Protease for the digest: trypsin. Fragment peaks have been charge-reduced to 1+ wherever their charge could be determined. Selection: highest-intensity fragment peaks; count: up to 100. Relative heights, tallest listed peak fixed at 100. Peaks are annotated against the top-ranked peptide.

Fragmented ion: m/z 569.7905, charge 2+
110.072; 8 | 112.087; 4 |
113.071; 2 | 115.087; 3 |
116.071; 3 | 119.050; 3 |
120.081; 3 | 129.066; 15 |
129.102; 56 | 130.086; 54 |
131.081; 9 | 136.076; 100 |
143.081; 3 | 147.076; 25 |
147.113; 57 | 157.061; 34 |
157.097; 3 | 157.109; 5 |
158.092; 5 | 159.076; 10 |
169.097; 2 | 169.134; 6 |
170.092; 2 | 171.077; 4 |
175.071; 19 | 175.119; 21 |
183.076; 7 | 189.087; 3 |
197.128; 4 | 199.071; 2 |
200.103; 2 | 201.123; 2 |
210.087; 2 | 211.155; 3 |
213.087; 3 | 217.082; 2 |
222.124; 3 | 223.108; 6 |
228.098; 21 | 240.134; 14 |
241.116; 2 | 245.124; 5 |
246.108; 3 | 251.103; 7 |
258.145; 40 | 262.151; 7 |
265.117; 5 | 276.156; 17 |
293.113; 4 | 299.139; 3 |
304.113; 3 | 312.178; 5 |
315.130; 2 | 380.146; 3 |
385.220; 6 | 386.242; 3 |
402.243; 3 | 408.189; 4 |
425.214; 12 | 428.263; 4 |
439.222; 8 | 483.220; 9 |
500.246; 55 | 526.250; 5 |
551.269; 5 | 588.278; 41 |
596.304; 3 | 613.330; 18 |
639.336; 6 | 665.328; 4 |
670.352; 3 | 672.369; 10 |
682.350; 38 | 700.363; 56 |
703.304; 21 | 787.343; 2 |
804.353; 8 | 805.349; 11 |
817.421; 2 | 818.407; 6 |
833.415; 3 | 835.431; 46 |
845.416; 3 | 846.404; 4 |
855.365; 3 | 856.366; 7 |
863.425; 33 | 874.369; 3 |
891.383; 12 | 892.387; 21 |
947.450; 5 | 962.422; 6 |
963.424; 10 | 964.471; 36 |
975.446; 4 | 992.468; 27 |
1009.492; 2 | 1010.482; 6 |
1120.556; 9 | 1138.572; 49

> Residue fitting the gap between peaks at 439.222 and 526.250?
The gap equals 87.028 and corresponds to serine (S), which has a residue mass of 87.032.

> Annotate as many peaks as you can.
| m/z | ion |
|---|---|
| 112.087 | imm R-NH3 |
| 129.102 | y1-H2O |
| 130.086 | y1-NH3 |
| 136.076 | imm Y |
| 147.113 | y1 |
| 201.123 | int. LS |
| 223.108 | int. SY-CO |
| 251.103 | int. SY |
| 258.145 | y2-H2O |
| 265.117 | int. YE-CO |
| 276.156 | y2 |
| 293.113 | int. YE |
| 380.146 | int. SYE |
| 385.220 | b3 |
| 439.222 | y3 |
| 483.220 | b4-NH3 |
| 500.246 | b4 |
| 526.250 | y4 |
| 596.304 | b5-NH3 |
| 613.330 | b5 |
| 639.336 | y5 |
| 672.369 | a6 |
| 682.350 | b6-H2O |
| 700.363 | b6 |
| 835.431 | a7 |
| 845.416 | b7-H2O |
| 846.404 | b7-NH3 |
| 863.425 | b7 |
| 964.471 | y8-H2O |
| 975.446 | b8-NH3 |
| 992.468 | b8 |
| 1138.572 | precursor |

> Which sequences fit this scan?
RVEDLSYEK
Match probability: 0.99